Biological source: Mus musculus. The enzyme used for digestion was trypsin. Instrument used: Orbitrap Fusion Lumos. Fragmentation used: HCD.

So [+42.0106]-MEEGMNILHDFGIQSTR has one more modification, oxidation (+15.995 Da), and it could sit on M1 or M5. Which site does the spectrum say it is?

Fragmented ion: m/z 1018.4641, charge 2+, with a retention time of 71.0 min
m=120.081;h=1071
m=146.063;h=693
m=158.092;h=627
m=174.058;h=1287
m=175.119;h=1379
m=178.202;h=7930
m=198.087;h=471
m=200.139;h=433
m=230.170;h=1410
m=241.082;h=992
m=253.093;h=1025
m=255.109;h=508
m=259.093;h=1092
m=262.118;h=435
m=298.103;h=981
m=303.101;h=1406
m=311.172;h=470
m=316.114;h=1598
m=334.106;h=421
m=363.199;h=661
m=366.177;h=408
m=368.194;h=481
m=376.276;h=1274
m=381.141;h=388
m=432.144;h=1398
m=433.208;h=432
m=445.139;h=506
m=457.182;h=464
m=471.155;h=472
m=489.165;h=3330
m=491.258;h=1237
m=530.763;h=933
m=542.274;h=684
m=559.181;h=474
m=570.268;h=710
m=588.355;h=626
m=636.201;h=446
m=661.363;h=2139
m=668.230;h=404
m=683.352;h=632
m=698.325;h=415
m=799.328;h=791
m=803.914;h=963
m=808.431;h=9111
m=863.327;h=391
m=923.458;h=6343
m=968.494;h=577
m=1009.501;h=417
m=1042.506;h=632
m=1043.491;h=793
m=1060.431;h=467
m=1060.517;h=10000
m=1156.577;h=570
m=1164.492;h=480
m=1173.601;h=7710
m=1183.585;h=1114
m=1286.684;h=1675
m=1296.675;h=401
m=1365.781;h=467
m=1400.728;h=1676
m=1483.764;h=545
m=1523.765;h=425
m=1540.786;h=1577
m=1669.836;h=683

Take b2 at 303.101, b3 at 432.144 and b4 at 489.165: this evidence fits M5 and not M1. The modification is placed on M5, which gives [+42.0106]-MEEGM[+15.9949]NILHDFGIQSTR.

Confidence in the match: 99%
Assigned peaks: {"immonium F": 120.081, "a1": 146.063, "y1-NH3": 158.092, "b1": 174.058, "y1": 175.119, "EE-H2O internal": 241.082, "HD internal": 253.093, "EE internal": 259.093, "EEG-H2O internal": 298.103, "b2": 303.101, "EEG internal": 316.114, "EGM[+15.9949] internal": 334.106, "y3": 363.199, "LHD internal": 366.177, "b3": 432.144, "DFGI internal": 433.208, "HDFG internal": 457.182, "b4-H2O": 471.155, "b4": 489.165, "y4": 491.258, "y9(2+)": 530.763, "b5": 636.201, "y6": 661.363, "b7-CH4SO": 799.328, "y7": 808.431, "b7": 863.327, "y8": 923.458, "y9-H2O": 1042.506, "y9-NH3": 1043.491, "y9": 1060.517, "y10-NH3": 1156.577, "b10-CH4SO": 1164.492, "y10": 1173.601, "y11": 1286.684, "y12": 1400.728, "y13-CH4SO": 1483.764, "y14-CH4SO": 1540.786, "y15-CH4SO": 1669.836}